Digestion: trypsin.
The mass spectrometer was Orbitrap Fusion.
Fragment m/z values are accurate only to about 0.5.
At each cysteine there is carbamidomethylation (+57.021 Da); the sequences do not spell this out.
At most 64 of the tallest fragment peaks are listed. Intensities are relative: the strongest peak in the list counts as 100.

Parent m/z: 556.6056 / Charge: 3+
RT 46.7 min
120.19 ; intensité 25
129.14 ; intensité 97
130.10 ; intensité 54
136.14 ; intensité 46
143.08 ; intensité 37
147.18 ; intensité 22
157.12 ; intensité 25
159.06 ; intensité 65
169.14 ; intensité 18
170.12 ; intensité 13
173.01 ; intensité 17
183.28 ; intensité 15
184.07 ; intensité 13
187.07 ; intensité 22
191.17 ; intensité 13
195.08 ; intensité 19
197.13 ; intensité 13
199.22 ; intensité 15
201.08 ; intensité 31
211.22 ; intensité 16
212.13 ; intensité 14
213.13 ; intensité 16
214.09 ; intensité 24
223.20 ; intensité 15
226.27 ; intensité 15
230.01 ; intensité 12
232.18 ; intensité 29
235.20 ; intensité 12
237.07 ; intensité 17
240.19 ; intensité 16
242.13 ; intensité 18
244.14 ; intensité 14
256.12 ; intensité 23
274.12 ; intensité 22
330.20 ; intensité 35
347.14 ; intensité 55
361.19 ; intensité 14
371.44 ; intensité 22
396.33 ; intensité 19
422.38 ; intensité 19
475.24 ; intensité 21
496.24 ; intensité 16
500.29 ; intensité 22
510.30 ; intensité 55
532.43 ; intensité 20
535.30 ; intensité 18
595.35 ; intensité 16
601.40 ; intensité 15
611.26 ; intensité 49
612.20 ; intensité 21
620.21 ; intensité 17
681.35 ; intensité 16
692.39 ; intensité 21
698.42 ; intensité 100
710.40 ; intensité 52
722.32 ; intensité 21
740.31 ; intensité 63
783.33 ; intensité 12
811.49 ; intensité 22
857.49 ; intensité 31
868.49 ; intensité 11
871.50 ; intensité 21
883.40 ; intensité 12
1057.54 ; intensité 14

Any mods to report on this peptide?
The answer is no.

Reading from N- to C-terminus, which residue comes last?
The residue is arginine (R).

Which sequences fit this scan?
{"KPGQLADFAETYGDR": "firm"}

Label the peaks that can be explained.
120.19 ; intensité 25 imm F
129.14 ; intensité 97 ?
130.10 ; intensité 54 ?
136.14 ; intensité 46 imm Y
143.08 ; intensité 37 ?
147.18 ; intensité 22 ?
157.12 ; intensité 25 y1-H2O
159.06 ; intensité 65 ?
169.14 ; intensité 18 ?
170.12 ; intensité 13 ?
173.01 ; intensité 17 ?
183.28 ; intensité 15 ?
184.07 ; intensité 13 ?
187.07 ; intensité 22 ?
191.17 ; intensité 13 ?
195.08 ; intensité 19 ?
197.13 ; intensité 13 ?
199.22 ; intensité 15 ?
201.08 ; intensité 31 ?
211.22 ; intensité 16 ?
212.13 ; intensité 14 ?
213.13 ; intensité 16 ?
214.09 ; intensité 24 ?
223.20 ; intensité 15 ?
226.27 ; intensité 15 b2
230.01 ; intensité 12 ?
232.18 ; intensité 29 ?
235.20 ; intensité 12 ?
237.07 ; intensité 17 ?
240.19 ; intensité 16 ?
242.13 ; intensité 18 ?
244.14 ; intensité 14 ?
256.12 ; intensité 23 ?
274.12 ; intensité 22 ?
330.20 ; intensité 35 y3-NH3
347.14 ; intensité 55 y3
361.19 ; intensité 14 ?
371.44 ; intensité 22 ?
396.33 ; intensité 19 ?
422.38 ; intensité 19 ?
475.24 ; intensité 21 ?
496.24 ; intensité 16 ?
500.29 ; intensité 22 ?
510.30 ; intensité 55 y4
532.43 ; intensité 20 ?
535.30 ; intensité 18 ?
595.35 ; intensité 16 b6
601.40 ; intensité 15 ?
611.26 ; intensité 49 y5
612.20 ; intensité 21 y5 M+1
620.21 ; intensité 17 ?
681.35 ; intensité 16 ?
692.39 ; intensité 21 b7-H2O
698.42 ; intensité 100 ?
710.40 ; intensité 52 b7
722.32 ; intensité 21 y6-H2O or y13²⁺
740.31 ; intensité 63 y6
783.33 ; intensité 12 ?
811.49 ; intensité 22 y7
857.49 ; intensité 31 b8
868.49 ; intensité 11 ?
871.50 ; intensité 21 ?
883.40 ; intensité 12 ?
1057.54 ; intensité 14 b10

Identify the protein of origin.
Short-chain dehydrogenase/reductase SDR (MSMEI_3216, I7GAX5), residues 38 to 52.

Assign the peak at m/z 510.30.
The ion at m/z 510.30 is y4, corresponding to the last 4 residues (YGDR), charge 1+.